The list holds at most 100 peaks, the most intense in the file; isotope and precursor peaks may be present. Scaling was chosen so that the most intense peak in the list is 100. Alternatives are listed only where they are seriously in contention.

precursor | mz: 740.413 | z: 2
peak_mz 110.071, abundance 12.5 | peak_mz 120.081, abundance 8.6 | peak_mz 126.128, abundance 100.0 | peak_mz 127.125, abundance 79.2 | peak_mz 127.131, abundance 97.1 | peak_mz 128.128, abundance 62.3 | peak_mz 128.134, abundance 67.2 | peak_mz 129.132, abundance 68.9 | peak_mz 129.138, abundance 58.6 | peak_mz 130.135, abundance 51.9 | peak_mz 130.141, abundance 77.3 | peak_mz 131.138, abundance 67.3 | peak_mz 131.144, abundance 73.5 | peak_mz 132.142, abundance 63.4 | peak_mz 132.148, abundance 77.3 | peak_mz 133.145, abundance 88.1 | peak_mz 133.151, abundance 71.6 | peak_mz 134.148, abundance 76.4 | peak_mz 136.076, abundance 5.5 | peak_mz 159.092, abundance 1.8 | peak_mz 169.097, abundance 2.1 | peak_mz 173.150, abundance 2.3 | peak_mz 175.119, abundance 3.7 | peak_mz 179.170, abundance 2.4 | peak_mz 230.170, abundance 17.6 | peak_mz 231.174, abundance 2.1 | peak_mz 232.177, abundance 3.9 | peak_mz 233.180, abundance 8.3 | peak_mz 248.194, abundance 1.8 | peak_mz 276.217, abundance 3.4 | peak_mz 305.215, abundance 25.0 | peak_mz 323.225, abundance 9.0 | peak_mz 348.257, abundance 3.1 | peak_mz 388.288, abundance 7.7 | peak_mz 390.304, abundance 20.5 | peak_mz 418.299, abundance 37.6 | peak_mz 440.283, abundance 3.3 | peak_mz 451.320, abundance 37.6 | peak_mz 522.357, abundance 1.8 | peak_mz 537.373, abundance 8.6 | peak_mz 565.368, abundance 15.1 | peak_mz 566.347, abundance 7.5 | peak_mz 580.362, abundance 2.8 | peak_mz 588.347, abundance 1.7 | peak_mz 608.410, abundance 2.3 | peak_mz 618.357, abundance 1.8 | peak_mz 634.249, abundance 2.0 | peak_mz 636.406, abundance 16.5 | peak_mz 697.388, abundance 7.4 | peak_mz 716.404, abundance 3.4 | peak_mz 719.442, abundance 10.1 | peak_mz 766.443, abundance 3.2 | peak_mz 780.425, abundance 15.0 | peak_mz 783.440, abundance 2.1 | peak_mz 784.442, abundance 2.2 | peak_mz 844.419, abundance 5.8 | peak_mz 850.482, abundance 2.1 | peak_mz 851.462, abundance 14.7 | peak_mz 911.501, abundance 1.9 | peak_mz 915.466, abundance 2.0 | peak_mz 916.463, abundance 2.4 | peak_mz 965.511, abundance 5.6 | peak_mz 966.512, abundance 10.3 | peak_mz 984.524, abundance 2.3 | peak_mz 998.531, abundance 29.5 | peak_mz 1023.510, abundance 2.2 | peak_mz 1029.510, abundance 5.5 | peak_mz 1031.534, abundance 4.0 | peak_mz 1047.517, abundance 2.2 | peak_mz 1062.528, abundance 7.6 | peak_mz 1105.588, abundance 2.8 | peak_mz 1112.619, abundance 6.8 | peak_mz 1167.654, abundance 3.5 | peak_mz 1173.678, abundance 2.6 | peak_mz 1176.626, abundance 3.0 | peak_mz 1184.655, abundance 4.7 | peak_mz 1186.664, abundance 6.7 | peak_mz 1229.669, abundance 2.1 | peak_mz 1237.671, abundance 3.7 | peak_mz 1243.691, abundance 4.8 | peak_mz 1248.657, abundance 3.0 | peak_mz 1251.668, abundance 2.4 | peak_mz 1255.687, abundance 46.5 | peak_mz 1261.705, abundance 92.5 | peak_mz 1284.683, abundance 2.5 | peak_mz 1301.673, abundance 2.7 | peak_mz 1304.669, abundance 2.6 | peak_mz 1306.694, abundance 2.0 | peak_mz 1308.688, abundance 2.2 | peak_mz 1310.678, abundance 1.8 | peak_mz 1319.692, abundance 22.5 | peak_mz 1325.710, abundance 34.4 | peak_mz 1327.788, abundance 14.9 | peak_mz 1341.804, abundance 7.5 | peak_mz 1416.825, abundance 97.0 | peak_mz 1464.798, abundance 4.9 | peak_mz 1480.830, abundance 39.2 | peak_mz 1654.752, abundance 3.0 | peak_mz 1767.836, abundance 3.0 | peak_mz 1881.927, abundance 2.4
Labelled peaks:
451.320 y1
566.347 y2
697.388 y3
844.419 y4
915.466 y5
1062.528 y6
418.299 b1
565.368 b2
636.406 b3
783.440 b4
1029.510 b6
780.425 y4-CH4SO
851.462 y5-CH4SO
998.531 y6-CH4SO
719.442 b4-CH4SO
850.482 b5-CH4SO
965.511 b6-CH4SO
390.304 a1
537.373 a2
608.410 a3
120.081 immonium F
305.215 cleaved tag
126.128 tag reporter
127.125 tag reporter
127.131 tag reporter
128.128 tag reporter
128.134 tag reporter
129.132 tag reporter
129.138 tag reporter
130.135 tag reporter
130.141 tag reporter
131.138 tag reporter
131.144 tag reporter
132.142 tag reporter
132.148 tag reporter
133.145 tag reporter
133.151 tag reporter
134.148 tag reporter
Candidates, best first:
#1 (+304.21)-IFAM(+15.99)MDK(+304.21) - 0.99
PTMs: a TMTpro tag on the N-terminus, oxidation on M4 and a TMTpro tag on K7; Monoisotopic mass: 1478.8122 Da; Cleavages seen: 6 of 6; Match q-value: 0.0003; Source protein: Neuronal calcium sensor 1 (Ncs1, P62168); Residues: 152-158; Species: Rattus norvegicus; Measured neutral mass: 1478.811 Da

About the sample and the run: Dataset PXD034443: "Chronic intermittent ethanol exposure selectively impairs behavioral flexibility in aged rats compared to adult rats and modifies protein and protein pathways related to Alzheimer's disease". The analysed material came from Rattus norvegicus. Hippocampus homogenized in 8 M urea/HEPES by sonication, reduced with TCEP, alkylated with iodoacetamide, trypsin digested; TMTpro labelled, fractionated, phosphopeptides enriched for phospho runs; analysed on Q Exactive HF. Conditions of this sample: material: hippocampus; time: young adult (8 weeks old at start); tmt mix: ethanol gavage and water gavage rats; fraction: 15. Digestion protease: trypsin. Data acquired on Q Exactive HF.